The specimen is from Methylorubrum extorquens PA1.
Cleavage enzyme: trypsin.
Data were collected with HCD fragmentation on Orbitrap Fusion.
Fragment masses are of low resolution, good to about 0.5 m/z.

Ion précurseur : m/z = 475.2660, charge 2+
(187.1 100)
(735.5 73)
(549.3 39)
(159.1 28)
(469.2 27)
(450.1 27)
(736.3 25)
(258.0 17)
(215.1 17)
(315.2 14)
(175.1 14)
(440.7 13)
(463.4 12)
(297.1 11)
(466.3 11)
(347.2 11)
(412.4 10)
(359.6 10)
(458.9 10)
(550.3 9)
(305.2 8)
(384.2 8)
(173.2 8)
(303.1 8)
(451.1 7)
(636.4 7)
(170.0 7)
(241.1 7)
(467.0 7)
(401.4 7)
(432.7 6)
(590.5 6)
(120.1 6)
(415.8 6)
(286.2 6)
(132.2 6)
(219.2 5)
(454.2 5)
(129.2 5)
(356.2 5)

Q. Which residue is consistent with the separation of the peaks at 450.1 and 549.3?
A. Gap: 99.2 | Match: valine (V) | Residue mass: 99.1

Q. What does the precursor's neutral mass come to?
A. In daltons, 948.517, from (m/z − 1.00728) × 2.

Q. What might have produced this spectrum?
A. TLWVFQR
Confidence: confident

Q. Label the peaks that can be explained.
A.
- 120.1: F immonium
- 159.1: W immonium
- 175.1: y1
- 187.1: a2
- 215.1: b2
- 286.2: y2-NH3
- 303.1: y2
- 401.4: b3
- 450.1: y3
- 451.1: y3 isotope
- 466.3: parent-H2O(2+)
- 549.3: y4
- 550.3: y4 isotope
- 735.5: y5
- 736.3: y5 isotope

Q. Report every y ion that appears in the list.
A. y1, y2, y3, y4 and y5.

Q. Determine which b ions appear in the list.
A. b2 and b3.

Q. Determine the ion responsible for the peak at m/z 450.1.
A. m/z 450.1 is assigned as y3, that is, the last 3 residues (FQR), charge 1+.

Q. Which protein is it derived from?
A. SH3b domain-containing protein (KEC54_02025, A0A1P8QL16), residues 72 to 78; the same sequence is also encoded elsewhere (other genes: 1).